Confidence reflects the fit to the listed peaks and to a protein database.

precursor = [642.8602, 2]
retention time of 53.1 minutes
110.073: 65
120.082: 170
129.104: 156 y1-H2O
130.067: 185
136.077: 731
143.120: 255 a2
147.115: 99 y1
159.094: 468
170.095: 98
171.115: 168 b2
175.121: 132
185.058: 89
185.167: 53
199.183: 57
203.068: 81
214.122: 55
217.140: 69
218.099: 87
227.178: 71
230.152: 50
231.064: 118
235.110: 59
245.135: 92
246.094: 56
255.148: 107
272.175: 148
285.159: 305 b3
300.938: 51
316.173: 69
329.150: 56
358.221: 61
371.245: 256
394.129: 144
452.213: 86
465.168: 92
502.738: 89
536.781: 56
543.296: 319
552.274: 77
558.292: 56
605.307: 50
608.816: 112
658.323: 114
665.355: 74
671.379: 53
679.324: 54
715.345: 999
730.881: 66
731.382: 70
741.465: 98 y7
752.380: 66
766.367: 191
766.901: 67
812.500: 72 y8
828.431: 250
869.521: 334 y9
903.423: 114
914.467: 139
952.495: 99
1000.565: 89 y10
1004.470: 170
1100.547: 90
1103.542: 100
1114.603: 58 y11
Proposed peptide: GINMGAAN[Ammonia-loss]SILIK
Reliability: likely

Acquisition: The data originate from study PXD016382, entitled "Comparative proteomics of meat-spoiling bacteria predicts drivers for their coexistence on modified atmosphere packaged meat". Sample details: material: bacterial cells; medium: meat simulation medium; time: exponential growth phase. Protein cleavage by trypsin. The measurements used Q Exactive HF-X as the mass spectrometer and HCD for fragmentation.